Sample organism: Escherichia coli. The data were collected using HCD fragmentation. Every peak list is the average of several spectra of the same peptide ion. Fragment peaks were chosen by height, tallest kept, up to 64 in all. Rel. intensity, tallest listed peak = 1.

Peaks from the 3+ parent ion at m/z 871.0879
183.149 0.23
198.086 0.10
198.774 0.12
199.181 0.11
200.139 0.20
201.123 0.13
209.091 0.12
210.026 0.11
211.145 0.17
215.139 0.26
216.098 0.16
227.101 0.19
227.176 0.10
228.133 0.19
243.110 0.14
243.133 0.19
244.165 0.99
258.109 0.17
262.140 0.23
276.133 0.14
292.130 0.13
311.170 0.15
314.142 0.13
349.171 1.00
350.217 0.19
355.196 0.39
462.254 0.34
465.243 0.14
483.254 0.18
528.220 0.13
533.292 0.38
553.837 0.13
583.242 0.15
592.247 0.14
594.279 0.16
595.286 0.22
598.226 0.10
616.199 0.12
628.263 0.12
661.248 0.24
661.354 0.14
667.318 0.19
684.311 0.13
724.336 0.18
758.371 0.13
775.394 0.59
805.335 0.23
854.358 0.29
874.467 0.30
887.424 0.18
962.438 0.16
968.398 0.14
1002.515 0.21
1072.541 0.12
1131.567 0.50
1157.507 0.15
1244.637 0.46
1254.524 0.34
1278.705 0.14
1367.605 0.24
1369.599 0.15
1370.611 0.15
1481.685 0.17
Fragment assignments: y2 (262.140); y3 (349.171); y4 (462.254); y5 (533.292); y6 (661.354); y7 (775.394); y8 (874.467); y9 (1002.515); y10 (1131.567); y11 (1244.637); b3++ (201.123); b6 (805.335); b7 (968.398); b8++ (528.220); b9++ (592.247); b10 (1254.524); b11 (1367.605); b11++ (684.311); y7-NH3 (758.371); b9-H2O++ (583.242); internal SQ-H2O (198.086); internal LL-CO (199.181); internal QV-CO (200.139); internal LE-CO (215.139); internal SQ (216.098); internal LL (227.176); internal QV (228.133); internal NQ (243.110); internal LE (243.133); internal EQ (258.109); internal NQA (314.142)
Peptide matches:
* MLREC[Carbamidomethyl]DYSQALLEQVNQAISDK (0.99)
Modified residues: carbamidomethylation on C5; Chemical formula: C109H179N31O39S2; Monoisotopic mass: 2610.2418 Da; Bonds covered: 16 of 21; Species: Escherichia coli; Order not shown by the fragments: M1-R3, E4-D6, D21-K22